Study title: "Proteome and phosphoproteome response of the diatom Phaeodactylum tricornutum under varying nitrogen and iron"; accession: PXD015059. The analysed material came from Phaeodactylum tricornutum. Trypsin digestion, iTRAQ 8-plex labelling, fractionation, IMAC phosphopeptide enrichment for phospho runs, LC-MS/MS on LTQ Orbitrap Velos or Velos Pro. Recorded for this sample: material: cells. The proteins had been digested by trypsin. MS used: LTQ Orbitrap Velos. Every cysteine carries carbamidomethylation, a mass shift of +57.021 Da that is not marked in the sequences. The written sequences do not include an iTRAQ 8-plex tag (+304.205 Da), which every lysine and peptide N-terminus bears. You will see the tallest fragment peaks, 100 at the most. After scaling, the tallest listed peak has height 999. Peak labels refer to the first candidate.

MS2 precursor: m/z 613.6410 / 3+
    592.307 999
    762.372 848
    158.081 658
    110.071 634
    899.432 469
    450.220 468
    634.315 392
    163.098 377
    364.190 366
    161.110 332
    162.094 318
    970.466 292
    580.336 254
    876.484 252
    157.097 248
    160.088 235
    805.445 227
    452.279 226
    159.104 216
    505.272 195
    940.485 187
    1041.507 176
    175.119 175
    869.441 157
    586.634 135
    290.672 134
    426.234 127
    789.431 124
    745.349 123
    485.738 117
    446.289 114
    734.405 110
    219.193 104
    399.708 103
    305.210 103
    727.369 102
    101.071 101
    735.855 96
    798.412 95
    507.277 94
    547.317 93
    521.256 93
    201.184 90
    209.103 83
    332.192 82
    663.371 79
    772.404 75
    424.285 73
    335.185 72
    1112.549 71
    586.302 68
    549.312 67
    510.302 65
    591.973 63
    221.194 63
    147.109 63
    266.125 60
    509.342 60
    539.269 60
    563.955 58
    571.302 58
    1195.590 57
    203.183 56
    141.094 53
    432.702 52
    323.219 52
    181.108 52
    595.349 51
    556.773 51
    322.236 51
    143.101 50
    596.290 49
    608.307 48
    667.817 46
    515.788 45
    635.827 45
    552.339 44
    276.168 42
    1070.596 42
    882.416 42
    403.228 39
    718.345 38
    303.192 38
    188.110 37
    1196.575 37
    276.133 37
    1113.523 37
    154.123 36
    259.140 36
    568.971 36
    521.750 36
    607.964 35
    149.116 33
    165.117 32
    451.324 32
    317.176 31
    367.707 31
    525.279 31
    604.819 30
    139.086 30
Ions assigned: 175.119: y1 | 276.168: y2 | 505.272: y4 | 634.315: y5 | 762.372: y6 | 899.432: y7 | 450.220: y7^2 | 970.466: y8 | 485.738: y8^2 | 1041.507: y9 | 521.256: y9^2 | 1112.549: y10 | 556.773: y10^2 | 452.279: b1 | 580.336: b2 | 727.369: b3 | 798.412: b4 | 869.441: b5 | 940.485: b6 | 539.269: b7^2 | 667.817: b9^2 | 718.345: b10^2 | 259.140: y2-NH3 | 745.349: y6-NH3 | 882.416: y7-NH3 | 663.371: b3-CH4SO | 805.445: b5-CH4SO | 876.484: b6-CH4SO | 424.285: a1 | 552.339: a2 | 592.307: parent-CH4SO^3 | 607.964: parent-NH3^3 | 181.108: internal-AH-CO | 209.103: internal-AH | 266.125: internal-HQ | 101.071: imm Q | 110.071: imm H | 305.210: whole tag
Plausible peptides:
#1 FQM(ox)AAAHQETQTR (prob. 0.99)
Chemical formula: C70[13C]7H123N24[15N]O25S
Monoisotopic mass: 1837.9048 Da
Share of listed intensity explained: 55%
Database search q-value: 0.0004
Observed mass: 1837.901 Da
Order taken from the database: none